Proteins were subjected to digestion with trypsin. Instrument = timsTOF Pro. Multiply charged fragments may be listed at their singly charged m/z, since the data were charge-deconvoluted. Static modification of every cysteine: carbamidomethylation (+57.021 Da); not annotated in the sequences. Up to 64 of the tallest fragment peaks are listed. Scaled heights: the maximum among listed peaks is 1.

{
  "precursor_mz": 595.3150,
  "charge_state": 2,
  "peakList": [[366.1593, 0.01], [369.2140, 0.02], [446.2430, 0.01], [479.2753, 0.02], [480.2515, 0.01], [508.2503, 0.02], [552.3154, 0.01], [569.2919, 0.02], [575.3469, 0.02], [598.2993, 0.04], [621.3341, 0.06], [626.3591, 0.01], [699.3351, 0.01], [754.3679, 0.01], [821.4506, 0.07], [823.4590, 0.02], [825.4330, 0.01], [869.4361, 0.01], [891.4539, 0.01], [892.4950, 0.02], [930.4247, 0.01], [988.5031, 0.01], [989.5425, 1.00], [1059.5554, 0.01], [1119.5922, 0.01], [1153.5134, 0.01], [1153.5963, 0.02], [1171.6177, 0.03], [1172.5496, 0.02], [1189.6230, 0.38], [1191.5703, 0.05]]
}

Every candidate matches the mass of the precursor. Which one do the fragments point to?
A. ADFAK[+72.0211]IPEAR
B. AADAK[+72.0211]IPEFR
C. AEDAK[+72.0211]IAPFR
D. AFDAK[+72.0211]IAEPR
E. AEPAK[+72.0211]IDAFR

Selected: E, AEPAK[+72.0211]IDAFR. Looking at matched b and y ions, we get 1 for A, 1 for B, 2 for C, 1 for D and 6 for E.

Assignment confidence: probable, 90%
Assignments: 508.2503 y4; 621.3341 y5; 821.4506 y6; 892.4950 y7; 989.5425 y8; 569.2919 b5; 1189.6230 parent; 369.2140 int. PAK[+72.0211]